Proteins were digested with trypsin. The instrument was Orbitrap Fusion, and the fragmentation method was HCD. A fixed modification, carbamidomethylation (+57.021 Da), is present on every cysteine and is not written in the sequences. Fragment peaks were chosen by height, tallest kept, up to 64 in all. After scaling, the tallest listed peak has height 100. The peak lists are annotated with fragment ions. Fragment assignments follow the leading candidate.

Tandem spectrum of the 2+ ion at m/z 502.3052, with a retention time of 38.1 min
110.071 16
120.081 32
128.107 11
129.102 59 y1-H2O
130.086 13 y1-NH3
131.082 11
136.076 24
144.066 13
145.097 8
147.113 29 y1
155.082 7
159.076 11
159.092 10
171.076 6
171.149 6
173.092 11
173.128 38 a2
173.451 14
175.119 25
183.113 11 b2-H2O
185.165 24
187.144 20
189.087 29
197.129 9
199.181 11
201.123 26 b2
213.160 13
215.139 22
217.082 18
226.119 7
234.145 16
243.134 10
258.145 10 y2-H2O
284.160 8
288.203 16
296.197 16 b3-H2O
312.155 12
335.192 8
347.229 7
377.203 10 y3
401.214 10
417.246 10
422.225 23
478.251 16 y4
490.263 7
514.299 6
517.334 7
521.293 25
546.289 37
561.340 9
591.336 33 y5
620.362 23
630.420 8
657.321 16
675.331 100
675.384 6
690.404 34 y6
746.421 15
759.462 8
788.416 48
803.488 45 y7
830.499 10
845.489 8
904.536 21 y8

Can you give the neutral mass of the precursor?
Using (m/z − 1.00728) × 2, the mass is 1002.596 Da.

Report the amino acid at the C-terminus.
Residue: lysine (K).

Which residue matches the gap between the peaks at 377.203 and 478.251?
That is a gap of 101.048, so it matches threonine (T) (residue mass 101.048).

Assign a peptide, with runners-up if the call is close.
VTLVLTTEK
Reliability: 0.99
Other possibilities: none in contention

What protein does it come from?
D-3-phosphoglycerate dehydrogenase (serA, A0AA86DXH8, Sulfurospirillum multivorans), residues 416 to 424.